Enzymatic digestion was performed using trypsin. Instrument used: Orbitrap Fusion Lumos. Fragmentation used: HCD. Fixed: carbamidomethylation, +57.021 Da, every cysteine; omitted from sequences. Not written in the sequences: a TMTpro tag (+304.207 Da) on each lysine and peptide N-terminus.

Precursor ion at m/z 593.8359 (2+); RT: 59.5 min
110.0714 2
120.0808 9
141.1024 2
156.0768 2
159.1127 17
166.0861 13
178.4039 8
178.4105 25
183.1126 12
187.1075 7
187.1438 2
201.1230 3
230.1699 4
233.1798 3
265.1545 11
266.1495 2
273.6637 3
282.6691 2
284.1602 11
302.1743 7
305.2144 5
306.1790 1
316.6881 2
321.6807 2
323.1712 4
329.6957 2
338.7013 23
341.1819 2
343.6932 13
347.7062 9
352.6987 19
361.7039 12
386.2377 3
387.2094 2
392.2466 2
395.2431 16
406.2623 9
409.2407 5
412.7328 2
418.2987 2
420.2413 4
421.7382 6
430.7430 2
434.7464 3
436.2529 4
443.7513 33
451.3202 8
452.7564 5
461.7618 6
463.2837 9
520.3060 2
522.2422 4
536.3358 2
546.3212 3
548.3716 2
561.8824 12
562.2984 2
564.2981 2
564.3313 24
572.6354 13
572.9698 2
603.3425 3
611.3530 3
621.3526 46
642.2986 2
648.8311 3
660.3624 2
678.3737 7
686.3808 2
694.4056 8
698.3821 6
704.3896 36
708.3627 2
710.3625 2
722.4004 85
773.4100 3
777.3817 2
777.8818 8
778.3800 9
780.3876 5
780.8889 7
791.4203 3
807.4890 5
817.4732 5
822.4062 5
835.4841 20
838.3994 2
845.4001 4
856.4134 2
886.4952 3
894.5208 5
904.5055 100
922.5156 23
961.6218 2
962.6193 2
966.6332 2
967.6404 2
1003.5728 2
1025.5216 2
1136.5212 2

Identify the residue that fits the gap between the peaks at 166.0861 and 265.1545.
Gap of 99.0684 observed, consistent with residue mass 99.0684 for valine (V).

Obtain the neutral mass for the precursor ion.
1185.657 Da, i.e. (m/z − 1.00728) × 2.

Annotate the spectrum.
904.5055 is b7-18, 722.4004 is b5, 621.3526 is b4, 704.3896 is b5-18, 564.3313 is b3, 922.5156 is b7, 835.4841 is b6, 159.1127 is int SV-28, 166.0861 is y1, 183.1126 is int LS-18, 265.1545 is y2, 463.2837 is b2, 406.2623 is b1, 120.0808 is immonium F, 694.4056 is a5, 187.1075 is int SV, 807.4890 is a6, 894.5208 is a7, 305.2144 is cleaved tag, 817.4732 is b6-18, 201.1230 is int LS, 603.3425 is b4-18, 546.3212 is b3-18, 536.3358 is a3, 1003.5728 is b8-18

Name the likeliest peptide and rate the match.
TGTGTLSVF
Confidence: very high, 99%

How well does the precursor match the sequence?
The theoretical m/z is 593.8356, which gives an error of +0.6 ppm.